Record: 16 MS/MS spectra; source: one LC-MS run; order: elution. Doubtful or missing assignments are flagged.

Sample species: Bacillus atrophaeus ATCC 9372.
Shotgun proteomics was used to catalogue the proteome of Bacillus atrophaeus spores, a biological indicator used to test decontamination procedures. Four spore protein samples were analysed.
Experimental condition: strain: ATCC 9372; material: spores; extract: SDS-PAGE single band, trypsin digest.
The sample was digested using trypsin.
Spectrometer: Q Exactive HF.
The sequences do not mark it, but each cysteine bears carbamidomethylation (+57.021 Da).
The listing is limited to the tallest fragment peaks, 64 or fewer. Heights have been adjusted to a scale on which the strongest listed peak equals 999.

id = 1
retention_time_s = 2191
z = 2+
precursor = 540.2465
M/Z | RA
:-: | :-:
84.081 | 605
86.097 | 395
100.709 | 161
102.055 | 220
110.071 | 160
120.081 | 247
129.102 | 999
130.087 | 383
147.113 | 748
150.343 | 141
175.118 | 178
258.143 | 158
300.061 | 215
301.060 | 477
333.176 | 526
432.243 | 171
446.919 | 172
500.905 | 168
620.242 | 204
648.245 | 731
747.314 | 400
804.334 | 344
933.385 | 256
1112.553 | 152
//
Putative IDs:
1) MGS(-h2o)M(ox)GSVVGEK, probability 0.20
2) M(ox)GS(-h2o)MGSVVGEK, probability 0.10
3) M(ox)GSMGS(-h2o)VVGEK, probability 0.10
The fragments leave the site open.
Ion assignments for the leading candidate:
84.081,imm. K-17
102.055,imm. E
129.102,y1-18
130.087,y1-17
147.113,y1
258.143,y2-18
333.176,y3
432.243,y4
648.245,b7
747.314,b8
804.334,b9
933.385,b10

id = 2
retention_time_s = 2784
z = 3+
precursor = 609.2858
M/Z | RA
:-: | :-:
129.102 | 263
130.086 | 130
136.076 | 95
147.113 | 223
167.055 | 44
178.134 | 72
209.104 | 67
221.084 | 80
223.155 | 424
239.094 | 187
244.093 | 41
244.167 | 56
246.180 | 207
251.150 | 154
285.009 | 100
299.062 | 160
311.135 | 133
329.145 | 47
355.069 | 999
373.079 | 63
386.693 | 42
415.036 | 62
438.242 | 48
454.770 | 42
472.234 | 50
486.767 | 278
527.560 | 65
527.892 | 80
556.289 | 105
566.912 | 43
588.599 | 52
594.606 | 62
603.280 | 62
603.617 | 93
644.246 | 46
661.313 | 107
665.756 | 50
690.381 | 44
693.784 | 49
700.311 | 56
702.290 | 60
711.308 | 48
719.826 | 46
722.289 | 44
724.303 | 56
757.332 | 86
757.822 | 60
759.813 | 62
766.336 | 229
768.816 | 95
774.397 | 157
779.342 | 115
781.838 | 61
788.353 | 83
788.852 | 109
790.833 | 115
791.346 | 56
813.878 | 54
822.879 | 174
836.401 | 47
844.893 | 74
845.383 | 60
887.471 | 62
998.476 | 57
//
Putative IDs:
1) HIGTPHEVLEEGQDVK, carrying a calcium ion in place of two protons (+37.947 Da) at an undetermined site, probability 0.40
Ion assignments:
129.102,y1-18
130.086,y1-17
147.113,y1
223.155,a2
246.180,y2
251.150,b2
386.693,b7^2
472.234,y4-17
603.280,precursor-18^3
603.617,precursor-17^3
700.311,y12-18^2
779.342,y14-18^2
781.838,b14-18^2
788.353,y14^2
788.852,y14^2 iso1
790.833,b14^2
844.893,y15^2

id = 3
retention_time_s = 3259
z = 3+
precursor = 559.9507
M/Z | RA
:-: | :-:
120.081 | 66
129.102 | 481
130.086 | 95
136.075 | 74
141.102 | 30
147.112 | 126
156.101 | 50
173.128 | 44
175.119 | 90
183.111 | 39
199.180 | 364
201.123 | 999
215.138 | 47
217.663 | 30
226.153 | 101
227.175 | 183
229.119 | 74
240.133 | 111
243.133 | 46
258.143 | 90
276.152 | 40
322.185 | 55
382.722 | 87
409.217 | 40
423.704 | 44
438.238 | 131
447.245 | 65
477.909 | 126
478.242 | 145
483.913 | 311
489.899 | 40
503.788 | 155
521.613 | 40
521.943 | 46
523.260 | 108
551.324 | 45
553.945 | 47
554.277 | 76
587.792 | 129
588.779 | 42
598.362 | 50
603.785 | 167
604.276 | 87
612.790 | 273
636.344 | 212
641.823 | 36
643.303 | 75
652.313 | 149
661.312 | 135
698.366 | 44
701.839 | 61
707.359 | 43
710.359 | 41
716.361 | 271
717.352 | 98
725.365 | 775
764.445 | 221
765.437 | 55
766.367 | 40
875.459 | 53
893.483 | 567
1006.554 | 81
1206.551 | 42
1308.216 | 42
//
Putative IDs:
1) DIPKPALSVDEAKEK and a calcium ion in place of two protons (+37.947 Da), position not fixed by the fragments, probability 0.40
Ion assignments:
129.102,y1-18
130.086,y1-17
147.112,y1
201.123,a2
229.119,b2
258.143,y2-18
276.152,y2
483.913,y13^3
551.324,b5
553.945,precursor-18^3
554.277,precursor-17^3
603.785,y11-18^2
604.276,y11-17^2
612.790,y11^2
701.839,b13^2
716.361,y13-18^2
725.365,y13^2
766.367,b14^2
1206.551,y11-18

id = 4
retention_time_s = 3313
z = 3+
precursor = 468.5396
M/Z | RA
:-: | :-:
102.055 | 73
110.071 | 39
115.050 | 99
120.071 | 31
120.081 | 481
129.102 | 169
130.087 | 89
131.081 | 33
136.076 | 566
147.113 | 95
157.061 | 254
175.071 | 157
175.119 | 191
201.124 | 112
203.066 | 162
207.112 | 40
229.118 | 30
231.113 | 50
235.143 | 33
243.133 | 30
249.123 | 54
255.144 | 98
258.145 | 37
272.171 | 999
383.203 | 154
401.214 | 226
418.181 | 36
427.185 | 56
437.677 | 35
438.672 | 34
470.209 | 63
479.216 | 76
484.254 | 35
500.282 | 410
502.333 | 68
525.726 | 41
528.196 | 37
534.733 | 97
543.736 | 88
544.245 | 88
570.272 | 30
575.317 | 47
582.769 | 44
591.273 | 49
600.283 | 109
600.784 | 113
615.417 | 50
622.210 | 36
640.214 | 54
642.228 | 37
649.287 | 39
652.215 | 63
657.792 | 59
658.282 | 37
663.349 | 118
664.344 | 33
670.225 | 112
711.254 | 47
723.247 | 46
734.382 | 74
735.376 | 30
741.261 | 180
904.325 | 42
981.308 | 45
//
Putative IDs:
1) SDIESNAYVEPR with an aluminium ion in place of three protons (+23.958 Da); the site is not settled, probability 0.90
Ion assignments:
102.055,imm. E
136.076,imm. Y
175.071,a2
175.119,y1
201.124,int(DI-28)
203.066,b2
229.118,int(DI)
255.144,y2-17
272.171,y2
383.203,y3-18
401.214,y3
500.282,y4
642.228,a6
652.215,b6-18
663.349,y5
670.225,b6
723.247,b7-18
734.382,y6
741.261,b7
904.325,b8

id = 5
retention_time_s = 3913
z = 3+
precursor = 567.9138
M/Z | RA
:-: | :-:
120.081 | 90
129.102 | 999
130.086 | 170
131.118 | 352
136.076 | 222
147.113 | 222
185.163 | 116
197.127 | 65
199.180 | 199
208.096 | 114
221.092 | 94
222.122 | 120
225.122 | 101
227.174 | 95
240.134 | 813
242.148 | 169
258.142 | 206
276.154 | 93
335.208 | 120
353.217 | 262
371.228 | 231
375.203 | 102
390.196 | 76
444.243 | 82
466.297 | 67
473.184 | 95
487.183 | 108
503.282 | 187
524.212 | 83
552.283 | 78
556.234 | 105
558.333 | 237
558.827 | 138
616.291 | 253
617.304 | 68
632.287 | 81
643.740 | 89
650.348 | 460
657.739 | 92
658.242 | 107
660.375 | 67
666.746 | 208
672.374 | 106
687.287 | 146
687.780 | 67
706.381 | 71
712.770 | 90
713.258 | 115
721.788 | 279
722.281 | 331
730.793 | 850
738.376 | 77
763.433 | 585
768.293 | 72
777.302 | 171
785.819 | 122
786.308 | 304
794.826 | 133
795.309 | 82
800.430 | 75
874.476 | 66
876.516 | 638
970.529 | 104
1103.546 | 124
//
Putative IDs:
1) LQSGSGFEELPENEK with a calcium ion in place of two protons (+37.947 Da); the site is not settled, probability 0.90
Ion assignments:
120.081,imm. F
129.102,y1-18
130.086,y1-17
147.113,y1
225.122,b2-17
242.148,b2
258.142,y2-18
276.154,y2
390.196,y3
616.291,y5
687.287,y12^2
721.788,y13-18^2
722.281,y13-17^2
730.793,y13^2
785.819,y14-18^2
786.308,y14-17^2
794.826,y14^2

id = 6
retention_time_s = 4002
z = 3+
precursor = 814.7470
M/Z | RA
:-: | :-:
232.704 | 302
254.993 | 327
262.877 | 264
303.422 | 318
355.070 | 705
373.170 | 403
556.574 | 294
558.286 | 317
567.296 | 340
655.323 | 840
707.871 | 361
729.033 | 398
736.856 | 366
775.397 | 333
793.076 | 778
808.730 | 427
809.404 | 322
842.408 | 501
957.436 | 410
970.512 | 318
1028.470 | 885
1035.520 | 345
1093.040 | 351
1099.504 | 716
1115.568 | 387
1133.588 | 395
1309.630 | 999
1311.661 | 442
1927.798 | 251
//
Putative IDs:
1) KEN(deam)GLGELKYPLAADTNHEVSR, probability 0.90
Precursor error: +0.2 ppm
Matched intensity: 67%
Bond coverage: 8 of 21
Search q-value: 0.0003
Order not shown by the fragments: K1-E2, G4-K9, P11-L12, T16-R22
Ion assignments:
373.170,b3
558.286,b10-18^2
567.296,b10^2
655.323,y12^2
707.871,b13^2
729.033,y20^3
736.856,y13^2
808.730,precursor-18^3
842.408,y7
957.436,y8
970.512,b9
1028.470,y9
1035.520,y19^2
1093.040,y20^2
1099.504,y10
1115.568,b10-18
1133.588,b10
1309.630,y12

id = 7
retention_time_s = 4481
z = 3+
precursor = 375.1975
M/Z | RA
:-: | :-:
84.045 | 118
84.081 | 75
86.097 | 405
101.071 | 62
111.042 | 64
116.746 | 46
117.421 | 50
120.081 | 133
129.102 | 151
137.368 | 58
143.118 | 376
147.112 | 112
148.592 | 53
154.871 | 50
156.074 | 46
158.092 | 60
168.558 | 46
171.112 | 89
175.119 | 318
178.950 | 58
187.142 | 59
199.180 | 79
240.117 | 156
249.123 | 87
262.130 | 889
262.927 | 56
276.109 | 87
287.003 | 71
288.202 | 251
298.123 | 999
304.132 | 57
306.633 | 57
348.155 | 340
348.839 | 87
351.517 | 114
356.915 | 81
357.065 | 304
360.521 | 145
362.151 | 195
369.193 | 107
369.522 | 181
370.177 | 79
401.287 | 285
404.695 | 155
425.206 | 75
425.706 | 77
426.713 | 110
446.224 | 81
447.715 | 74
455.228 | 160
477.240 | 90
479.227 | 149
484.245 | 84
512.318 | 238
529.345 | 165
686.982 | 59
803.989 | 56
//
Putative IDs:
1) AVTLGDQIIR + a calcium ion in place of two protons (+37.947 Da) (site open), probability 0.90
Ion assignments:
84.045,imm. Q-17
86.097,imm. L/I
101.071,imm. Q
143.118,a2
158.092,y1-17
171.112,b2
175.119,y1
288.202,y2
351.517,y9^3
369.193,precursor-18^3
369.522,precursor-17^3
370.177,y6^2
401.287,y3
426.713,y7^2
477.240,y8^2
512.318,y4-17
529.345,y4

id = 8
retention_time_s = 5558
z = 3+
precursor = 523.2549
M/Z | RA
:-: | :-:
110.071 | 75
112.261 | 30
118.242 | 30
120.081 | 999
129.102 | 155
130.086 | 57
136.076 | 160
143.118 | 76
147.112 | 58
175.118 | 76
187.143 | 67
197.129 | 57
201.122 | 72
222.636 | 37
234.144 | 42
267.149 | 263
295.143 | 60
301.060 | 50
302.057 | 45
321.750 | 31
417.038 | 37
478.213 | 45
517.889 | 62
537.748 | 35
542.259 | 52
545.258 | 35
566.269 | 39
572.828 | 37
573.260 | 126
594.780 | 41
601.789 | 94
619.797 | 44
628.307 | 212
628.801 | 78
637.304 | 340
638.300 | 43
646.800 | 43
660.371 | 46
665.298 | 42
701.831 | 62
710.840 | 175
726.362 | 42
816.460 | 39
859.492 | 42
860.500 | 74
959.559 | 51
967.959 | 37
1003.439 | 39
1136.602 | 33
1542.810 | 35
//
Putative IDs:
1) FFAAGADIKEFVSK plus a calcium ion in place of two protons (+37.947 Da), site not determined, probability 0.40
Ion assignments:
120.081,imm. F
129.102,y1-18
130.086,y1-17
147.112,y1
234.144,y2
267.149,a2
295.143,b2
566.269,y10^2
601.789,y11^2
628.307,y12-18^2
637.304,y12^2
701.831,y13-18^2
710.840,y13^2

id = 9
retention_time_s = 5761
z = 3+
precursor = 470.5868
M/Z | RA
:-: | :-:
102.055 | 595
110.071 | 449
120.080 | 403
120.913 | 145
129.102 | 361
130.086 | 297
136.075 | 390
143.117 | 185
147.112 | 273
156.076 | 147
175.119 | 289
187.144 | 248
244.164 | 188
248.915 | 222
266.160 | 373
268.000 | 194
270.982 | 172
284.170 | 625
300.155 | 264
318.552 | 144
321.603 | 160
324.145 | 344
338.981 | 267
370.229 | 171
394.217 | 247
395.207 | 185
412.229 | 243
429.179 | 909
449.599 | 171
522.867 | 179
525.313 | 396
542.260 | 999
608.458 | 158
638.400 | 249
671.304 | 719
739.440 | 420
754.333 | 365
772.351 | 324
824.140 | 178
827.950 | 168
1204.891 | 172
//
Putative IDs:
1) M(ox)LGE(-h2o)IETLLQHK, probability 0.70
2) M(ox)LGEIE(-h2o)TLLQHK, probability 0.20
The fragments leave the site open.
Ion assignments for the leading candidate:
102.055,imm. E
110.071,imm. H
129.102,y1-18
130.086,y1-17
147.112,y1
266.160,y2-18
284.170,y2
370.229,y6^2
394.217,y3-18
395.207,y3-17
412.229,y3
429.179,b4
525.313,y4
542.260,b5
638.400,y5
671.304,b6
739.440,y6
772.351,b7

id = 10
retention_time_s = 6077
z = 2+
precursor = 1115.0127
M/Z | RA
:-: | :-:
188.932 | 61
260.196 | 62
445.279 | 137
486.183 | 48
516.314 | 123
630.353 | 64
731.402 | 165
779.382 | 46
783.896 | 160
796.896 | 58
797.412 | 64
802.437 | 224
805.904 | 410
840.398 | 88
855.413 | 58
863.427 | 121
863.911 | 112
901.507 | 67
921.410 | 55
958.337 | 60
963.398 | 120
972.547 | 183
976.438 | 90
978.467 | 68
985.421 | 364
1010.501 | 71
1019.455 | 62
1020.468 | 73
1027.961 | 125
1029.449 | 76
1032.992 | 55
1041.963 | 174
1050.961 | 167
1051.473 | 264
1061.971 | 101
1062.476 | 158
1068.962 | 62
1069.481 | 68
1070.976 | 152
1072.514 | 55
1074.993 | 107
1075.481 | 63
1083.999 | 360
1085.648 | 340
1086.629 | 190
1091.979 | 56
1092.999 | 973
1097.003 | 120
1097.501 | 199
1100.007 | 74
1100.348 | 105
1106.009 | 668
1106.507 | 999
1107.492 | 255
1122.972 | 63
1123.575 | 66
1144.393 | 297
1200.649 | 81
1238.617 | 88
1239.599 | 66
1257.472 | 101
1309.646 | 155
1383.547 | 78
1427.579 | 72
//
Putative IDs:
1) SGETEDSTIADIAVATNAGQIK + a calcium ion in place of two protons (+37.947 Da) (site open), probability 0.90
Ion assignments:
260.196,y2
445.279,y4
486.183,b5-18
516.314,y5
630.353,y6
731.402,y7
796.896,y16-18^2
802.437,y8
805.904,y16^2
863.427,y17^2
901.507,y9
972.547,y10
978.467,y19^2
1062.476,y21-18^2
1085.648,y11
1106.009,precursor-18^2
1106.507,precursor-17^2
1144.393,b11
1238.617,y12
1257.472,b12
1309.646,y13
1427.579,b14

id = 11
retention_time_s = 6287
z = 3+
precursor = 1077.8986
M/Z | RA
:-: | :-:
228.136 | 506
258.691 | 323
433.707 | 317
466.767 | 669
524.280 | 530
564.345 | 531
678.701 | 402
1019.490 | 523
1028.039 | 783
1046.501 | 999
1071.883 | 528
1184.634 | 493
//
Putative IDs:
1) NIYNMQVVTIPTN(deam)QPVVRDDRPDLIYR via the M+1 peak, probability 0.35
2) NIYNMQVVTIPTNQPVVRDDRPDLIYR via the M+2 peak, probability 0.10
3) NIYNMQVVTIPTNQ(deam)PVVRDDRPDLIYR via the M+1 peak, probability 0.10
A deamidated peptide is hard to tell from a heavier isotope of the unmodified one.
Ion assignments for the leading candidate:
228.136,b2
466.767,y7^2
524.280,y8^2
564.345,y4
1028.039,y17^2
1046.501,b9-17
1071.883,precursor-17^3
1184.634,y20^2

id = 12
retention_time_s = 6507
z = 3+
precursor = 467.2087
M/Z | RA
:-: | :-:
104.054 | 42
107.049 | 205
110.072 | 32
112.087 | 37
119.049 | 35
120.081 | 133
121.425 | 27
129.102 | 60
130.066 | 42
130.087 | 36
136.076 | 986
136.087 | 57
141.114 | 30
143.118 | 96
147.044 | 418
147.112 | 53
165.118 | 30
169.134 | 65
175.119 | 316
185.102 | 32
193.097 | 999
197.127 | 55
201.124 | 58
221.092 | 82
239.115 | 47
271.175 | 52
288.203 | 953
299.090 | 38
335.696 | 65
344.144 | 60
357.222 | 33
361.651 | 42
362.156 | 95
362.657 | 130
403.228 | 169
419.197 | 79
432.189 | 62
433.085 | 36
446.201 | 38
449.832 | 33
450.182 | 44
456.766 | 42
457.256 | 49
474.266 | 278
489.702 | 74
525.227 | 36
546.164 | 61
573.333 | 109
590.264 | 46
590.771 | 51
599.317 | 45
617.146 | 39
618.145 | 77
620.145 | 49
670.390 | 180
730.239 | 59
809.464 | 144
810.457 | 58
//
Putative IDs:
1) GYLDDIPVADIR + an iron(III) ion in place of three protons (+52.911 Da) (site open), probability 0.90
Ion assignments:
112.087,imm. R-17
136.076,imm. Y
169.134,int(PV-28)
175.119,y1
193.097,a2
197.127,int(PV)
221.092,b2
271.175,y2-17
288.203,y2
335.696,y6^2
403.228,y3
474.266,y4
573.333,y5
590.264,y10^2
617.146,b5
670.390,y6

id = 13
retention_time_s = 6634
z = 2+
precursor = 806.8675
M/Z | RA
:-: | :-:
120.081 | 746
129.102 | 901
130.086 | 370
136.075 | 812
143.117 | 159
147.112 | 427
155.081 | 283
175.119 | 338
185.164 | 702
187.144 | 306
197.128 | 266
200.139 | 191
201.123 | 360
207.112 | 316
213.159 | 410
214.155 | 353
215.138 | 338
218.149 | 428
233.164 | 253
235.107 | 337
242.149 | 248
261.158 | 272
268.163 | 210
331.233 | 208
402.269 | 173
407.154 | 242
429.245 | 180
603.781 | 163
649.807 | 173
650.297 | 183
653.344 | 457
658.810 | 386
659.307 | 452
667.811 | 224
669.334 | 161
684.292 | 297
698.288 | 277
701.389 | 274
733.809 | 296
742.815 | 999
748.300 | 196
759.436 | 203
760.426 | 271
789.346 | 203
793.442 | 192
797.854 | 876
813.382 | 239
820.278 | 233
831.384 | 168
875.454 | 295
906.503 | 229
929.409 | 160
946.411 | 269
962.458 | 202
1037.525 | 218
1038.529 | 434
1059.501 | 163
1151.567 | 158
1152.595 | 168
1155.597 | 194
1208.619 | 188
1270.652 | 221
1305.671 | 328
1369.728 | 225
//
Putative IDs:
1) YDQFIDEYVALAK and a potassium ion in place of a proton (+37.956 Da), position not fixed by the fragments, probability 0.90
Ion assignments:
120.081,imm. F
129.102,y1-18
130.086,y1-17
136.075,imm. Y
147.112,y1
200.139,y2-18
201.123,y2-17
218.149,y2
331.233,y3
402.269,y4
407.154,b3
603.781,y10^2
658.810,y11-18^2
659.307,y11-17^2
667.811,y11^2
793.442,y7
797.854,precursor-18^2
820.278,b6
929.409,y8-17
946.411,y8
1059.501,y9

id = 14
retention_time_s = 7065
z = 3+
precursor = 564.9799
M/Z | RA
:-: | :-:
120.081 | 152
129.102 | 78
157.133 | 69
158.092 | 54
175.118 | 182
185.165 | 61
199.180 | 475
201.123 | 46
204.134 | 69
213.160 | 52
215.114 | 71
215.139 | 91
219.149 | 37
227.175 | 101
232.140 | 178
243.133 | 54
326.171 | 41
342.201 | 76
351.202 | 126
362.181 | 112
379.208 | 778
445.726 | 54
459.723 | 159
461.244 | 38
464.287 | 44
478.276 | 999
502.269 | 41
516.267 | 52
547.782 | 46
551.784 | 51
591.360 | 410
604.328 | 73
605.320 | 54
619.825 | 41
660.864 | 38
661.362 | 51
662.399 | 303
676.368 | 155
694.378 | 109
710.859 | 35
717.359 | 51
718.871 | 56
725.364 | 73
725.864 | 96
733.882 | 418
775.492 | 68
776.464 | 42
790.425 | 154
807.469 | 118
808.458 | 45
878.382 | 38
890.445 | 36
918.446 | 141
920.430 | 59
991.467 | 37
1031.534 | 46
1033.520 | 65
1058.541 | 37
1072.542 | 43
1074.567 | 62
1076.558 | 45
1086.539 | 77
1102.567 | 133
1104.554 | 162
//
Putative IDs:
1) LLDIQSPELAIVFGR + a sodium ion in place of a proton (+21.982 Da) (site open), probability 0.90
Ion assignments:
120.081,imm. F
158.092,y1-17
175.118,y1
185.165,int(IV-28)
199.180,a2
213.160,int(IV)
215.114,y2-17
227.175,b2
232.140,y2
342.201,b3
362.181,y3-17
379.208,y3
461.244,y4-17
478.276,y4
591.360,y5
619.825,y11^2
662.399,y6
676.368,y12^2
725.364,y13-17^2
725.864,y13-17^2 iso1
733.882,y13^2
790.425,y14^2
918.446,b8
1031.534,b9
1102.567,b10

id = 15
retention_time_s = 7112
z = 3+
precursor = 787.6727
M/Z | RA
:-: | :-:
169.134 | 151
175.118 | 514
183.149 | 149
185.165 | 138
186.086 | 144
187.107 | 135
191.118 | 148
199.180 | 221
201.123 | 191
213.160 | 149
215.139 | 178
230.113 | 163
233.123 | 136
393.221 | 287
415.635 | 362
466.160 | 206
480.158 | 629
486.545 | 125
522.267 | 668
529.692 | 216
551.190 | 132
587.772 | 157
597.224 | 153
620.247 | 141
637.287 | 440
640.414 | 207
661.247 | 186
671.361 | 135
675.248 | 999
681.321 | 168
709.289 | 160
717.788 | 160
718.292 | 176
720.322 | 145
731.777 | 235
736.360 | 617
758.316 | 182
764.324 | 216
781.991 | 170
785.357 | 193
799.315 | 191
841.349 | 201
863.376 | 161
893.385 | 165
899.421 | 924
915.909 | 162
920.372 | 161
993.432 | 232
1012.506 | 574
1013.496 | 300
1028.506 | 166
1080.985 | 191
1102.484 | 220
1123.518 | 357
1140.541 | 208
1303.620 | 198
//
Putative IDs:
1) ASGCSLTDEVYQLYVDEAFR + a calcium ion in place of two protons (+37.947 Da) (site open), probability 0.90
Ion assignments:
175.118,y1
393.221,y3
522.267,y4
637.287,y5
736.360,y6
781.991,precursor-17^3
785.357,y12^2
893.385,y14^2
899.421,y7
993.432,y16^2
1012.506,y8
1303.620,y10

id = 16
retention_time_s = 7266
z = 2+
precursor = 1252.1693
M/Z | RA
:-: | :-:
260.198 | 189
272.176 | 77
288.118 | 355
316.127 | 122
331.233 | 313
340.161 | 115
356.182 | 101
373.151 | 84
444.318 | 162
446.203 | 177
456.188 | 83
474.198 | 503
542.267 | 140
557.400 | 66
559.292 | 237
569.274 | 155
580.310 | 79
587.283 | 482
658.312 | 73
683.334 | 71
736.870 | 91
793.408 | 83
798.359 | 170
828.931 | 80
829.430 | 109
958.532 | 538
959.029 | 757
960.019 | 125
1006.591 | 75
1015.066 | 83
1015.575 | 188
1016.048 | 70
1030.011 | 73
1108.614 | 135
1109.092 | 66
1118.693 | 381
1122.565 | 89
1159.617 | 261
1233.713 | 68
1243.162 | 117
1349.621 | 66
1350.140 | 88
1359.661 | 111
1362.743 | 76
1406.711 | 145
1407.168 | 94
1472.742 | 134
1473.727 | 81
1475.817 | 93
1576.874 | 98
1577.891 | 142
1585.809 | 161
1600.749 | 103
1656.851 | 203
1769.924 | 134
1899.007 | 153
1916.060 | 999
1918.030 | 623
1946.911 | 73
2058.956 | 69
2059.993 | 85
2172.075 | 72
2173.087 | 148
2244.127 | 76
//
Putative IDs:
1) TGEWLPNQTLEDIREYLIAIK via the M+1 peak, probability 0.98
Matched intensity: 60%
Bond coverage: 11 of 20
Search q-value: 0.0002
Order not shown by the fragments: T1-E3, P6-Q8, T9-L10, I13-Y16, I20-K21
Ion assignments:
260.198,y2
288.118,b3
316.127,int(EW)
331.233,y3
340.161,int(PNQ)
373.151,int(GEW)
444.318,y4
446.203,a4
456.188,b4-18
474.198,b4
557.400,y5
569.274,b5-18
587.283,b5
683.334,int(PNQTLE)
958.532,y16^2
959.029,y16^2 iso1
1015.066,y17^2
1015.575,y17^2 iso1
1030.011,b17^2
1118.693,y9
1122.565,b10-18
1233.713,y10
1243.162,precursor-17^2
1362.743,y11
1576.874,y13
1899.007,y16-17
1916.060,y16
2172.075,b18
2173.087,b18 iso1